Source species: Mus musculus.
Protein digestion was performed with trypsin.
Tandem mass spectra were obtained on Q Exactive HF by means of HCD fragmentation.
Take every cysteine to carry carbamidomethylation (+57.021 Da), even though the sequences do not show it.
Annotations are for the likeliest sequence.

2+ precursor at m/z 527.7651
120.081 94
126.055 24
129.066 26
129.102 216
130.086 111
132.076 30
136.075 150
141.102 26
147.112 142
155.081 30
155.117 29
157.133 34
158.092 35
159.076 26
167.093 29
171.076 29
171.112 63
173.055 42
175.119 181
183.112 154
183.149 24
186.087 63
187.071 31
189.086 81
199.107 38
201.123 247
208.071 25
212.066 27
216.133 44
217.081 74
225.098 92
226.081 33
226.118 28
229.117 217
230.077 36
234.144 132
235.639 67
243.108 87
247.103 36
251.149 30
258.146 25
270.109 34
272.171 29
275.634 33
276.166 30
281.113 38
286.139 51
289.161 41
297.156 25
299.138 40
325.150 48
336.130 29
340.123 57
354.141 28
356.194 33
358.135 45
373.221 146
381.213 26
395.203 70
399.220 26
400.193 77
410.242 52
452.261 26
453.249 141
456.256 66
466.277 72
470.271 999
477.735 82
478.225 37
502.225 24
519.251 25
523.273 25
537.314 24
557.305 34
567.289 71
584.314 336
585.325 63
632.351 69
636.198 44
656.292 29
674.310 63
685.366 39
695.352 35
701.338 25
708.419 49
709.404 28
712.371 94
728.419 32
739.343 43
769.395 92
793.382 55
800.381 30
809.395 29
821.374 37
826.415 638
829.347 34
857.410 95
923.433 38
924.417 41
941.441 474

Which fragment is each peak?
  158.092 y1-NH3
  171.112 internal PT-CO
  173.055 internal DG
  175.119 y1
  186.087 internal GQ
  199.107 internal PT
  201.123 a2
  229.117 b2
  230.077 internal DGG
  243.108 internal QN
  258.146 a3
  276.166 y2
  286.139 b3
  325.150 b4-H2O
  356.194 y3-NH3
  358.135 internal DGGQ
  373.221 y3
  452.261 y4-H2O
  453.249 y4-NH3
  470.271 y4
  519.251 precursor-NH3++
  567.289 y5-NH3
  584.314 y5
  695.352 y6-NH3
  712.371 y6
  769.395 y7
  809.395 y8-NH3
  826.415 y8
  923.433 y9-H2O
  924.417 y9-NH3
  941.441 y9

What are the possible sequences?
{"LDGGQNPPTR": 0.99}

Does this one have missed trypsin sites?
It has none.